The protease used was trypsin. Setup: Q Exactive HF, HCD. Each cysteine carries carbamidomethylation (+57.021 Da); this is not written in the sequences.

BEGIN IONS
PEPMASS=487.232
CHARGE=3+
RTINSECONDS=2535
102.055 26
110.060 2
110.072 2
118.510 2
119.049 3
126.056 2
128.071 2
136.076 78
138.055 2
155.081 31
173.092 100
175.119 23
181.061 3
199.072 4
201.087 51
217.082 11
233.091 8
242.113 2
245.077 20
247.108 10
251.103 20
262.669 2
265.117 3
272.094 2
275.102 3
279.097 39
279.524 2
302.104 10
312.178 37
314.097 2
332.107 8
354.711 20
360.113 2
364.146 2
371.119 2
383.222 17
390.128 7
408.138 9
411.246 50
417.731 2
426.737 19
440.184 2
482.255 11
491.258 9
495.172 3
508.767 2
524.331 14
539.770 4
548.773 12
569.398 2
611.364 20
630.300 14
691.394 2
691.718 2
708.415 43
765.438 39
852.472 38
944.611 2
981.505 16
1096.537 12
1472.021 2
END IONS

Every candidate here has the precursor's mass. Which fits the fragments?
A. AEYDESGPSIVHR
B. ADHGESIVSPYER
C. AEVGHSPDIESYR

A fits best.

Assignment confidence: 99%
Fragment assignments: y1 = 175.12 | y2 = 312.18 | y3 = 411.25 | y4 = 524.33 | y4++ = 262.67 | y5 = 611.36 | y6 = 708.42 | y6++ = 354.71 | y7 = 765.44 | y7++ = 383.22 | y8 = 852.47 | y8++ = 426.74 | y9 = 981.51 | y9++ = 491.26 | y10 = 1096.54 | y10++ = 548.77 | y11++ = 630.30 | b2 = 201.09 | b3 = 364.15 | y6-NH3 = 691.39 | y8-H2O++ = 417.73 | y9-H2O++ = 482.26 | y10-H2O++ = 539.77 | a2 = 173.09 | int. GP = 155.08 | int. ES-H2O = 199.07 | int. ES = 217.08 | int. SGP = 242.11 | int. DE = 245.08 | int. YD-CO = 251.10 | int. YD = 279.10 | int. DES-H2O = 314.10 | int. DES = 332.11 | int. EYD-H2O = 390.13 | int. EYD = 408.14 | int. YDES = 495.17 | imm(E) = 102.06 | imm(H) = 110.07 | imm(Y) = 136.08